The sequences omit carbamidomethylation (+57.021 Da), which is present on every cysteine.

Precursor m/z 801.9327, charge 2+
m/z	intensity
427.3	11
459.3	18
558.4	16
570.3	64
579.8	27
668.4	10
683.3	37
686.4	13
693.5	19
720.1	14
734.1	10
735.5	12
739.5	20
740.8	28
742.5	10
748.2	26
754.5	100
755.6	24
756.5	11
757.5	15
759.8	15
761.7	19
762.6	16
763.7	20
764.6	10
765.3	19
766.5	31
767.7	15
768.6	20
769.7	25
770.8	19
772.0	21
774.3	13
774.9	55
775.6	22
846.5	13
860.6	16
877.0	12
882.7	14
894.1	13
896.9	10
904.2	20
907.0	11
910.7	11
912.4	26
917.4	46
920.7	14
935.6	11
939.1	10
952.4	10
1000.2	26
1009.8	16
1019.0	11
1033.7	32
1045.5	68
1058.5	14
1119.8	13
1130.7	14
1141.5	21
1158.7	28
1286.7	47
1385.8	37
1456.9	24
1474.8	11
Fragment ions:
558.4  y5
686.4  y6
1033.7  y9
570.3  b5
683.3  b6
754.5  b7
917.4  b8
1045.5  b9
1158.7  b10
1286.7  b11
1385.8  b12
1456.9  b13
668.4  y6-H2O
427.3  a4 or y4-H2O
1130.7  y10-H2O or a10
755.6  b7+i
First choice: [+27.9949]-RAQADLAYQLQVAK (uncertain, 60%); else another sequence or form (uncertain, 40%)
Observed mass: 1601.851 Da

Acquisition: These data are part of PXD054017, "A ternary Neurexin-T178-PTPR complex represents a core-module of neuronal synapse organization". The study's record names Mus musculus and Rattus norvegicus. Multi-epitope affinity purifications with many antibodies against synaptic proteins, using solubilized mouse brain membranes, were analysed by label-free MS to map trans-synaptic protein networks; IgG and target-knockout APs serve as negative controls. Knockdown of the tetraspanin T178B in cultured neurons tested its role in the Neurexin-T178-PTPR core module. The digesting enzyme was trypsin. Fragmentation mode: CID. Expect fragment mass errors of up to 0.5 m/z.